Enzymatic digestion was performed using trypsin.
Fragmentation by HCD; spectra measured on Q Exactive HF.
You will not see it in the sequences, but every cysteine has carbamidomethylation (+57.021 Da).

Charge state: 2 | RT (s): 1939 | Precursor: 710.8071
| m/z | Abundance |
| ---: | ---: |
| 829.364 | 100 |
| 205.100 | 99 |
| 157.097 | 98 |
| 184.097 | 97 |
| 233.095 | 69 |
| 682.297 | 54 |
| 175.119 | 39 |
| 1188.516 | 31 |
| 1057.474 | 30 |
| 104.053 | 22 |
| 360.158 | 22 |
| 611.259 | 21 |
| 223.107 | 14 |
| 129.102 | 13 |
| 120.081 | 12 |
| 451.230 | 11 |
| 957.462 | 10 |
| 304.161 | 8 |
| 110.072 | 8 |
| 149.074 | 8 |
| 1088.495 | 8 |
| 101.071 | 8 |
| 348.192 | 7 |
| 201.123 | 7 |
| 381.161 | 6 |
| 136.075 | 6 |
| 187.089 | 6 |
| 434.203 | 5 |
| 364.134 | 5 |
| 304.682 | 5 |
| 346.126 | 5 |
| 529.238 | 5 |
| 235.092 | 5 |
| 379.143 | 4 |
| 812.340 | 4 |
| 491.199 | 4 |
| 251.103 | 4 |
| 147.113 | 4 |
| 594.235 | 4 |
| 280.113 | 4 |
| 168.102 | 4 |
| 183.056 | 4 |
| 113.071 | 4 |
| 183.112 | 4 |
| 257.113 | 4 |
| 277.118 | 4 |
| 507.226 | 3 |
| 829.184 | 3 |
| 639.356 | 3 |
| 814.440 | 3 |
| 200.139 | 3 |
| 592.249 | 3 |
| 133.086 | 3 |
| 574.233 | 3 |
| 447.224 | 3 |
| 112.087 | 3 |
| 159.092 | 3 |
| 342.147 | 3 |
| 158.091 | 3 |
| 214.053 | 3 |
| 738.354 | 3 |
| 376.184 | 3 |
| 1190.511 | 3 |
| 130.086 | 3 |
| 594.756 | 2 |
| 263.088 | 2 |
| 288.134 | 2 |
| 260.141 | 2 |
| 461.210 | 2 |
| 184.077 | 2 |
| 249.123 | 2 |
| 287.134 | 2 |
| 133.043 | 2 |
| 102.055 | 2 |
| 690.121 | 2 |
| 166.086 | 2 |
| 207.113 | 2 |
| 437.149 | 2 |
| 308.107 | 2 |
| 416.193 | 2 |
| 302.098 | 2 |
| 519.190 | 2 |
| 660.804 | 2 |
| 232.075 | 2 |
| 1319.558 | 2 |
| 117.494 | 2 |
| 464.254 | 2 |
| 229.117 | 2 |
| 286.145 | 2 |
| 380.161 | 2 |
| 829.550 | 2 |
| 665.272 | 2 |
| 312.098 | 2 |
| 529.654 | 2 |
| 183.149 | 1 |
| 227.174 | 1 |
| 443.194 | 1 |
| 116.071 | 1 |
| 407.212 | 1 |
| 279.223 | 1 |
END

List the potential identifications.
TMMK[Succinyl]FACFER
Assignment confidence: 0.90

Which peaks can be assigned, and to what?
y1 at 175.12, y2 at 304.16, y3 at 451.23, y4 at 611.26, y5 at 682.30, y6 at 829.36, y7 at 1057.47, y7++ at 529.24, y8 at 1188.52, y8++ at 594.76, y9 at 1319.56, b2 at 233.10, b3 at 364.13, b4 at 592.25, y1-NH3 at 158.09, y2-NH3 at 287.13, y3-NH3 at 434.20, y4-NH3 at 594.24, y5-NH3 at 665.27, y6-NH3 at 812.34, b3-H2O at 346.13, b4-H2O at 574.23, a2 at 205.10, int(AC) at 232.08, int(MM-CO) at 235.09, int(FE-CO) at 249.12, int(MM) at 263.09, int(FE) at 277.12, int(CF-CO) at 280.11, int(CF) at 308.11, int(K[Succinyl]F-CO) at 348.19, int(MK[Succinyl]) at 360.16, int(K[Succinyl]F) at 376.18, int(FAC) at 379.14, int(CFE) at 437.15, int(K[Succinyl]FA) at 447.22, int(MMK[Succinyl]) at 491.20, int(MK[Succinyl]F) at 507.23, imm(E) at 102.06, imm(M) at 104.05, imm(R-NH3) at 112.09, imm(F) at 120.08, imm(C(cam)) at 133.04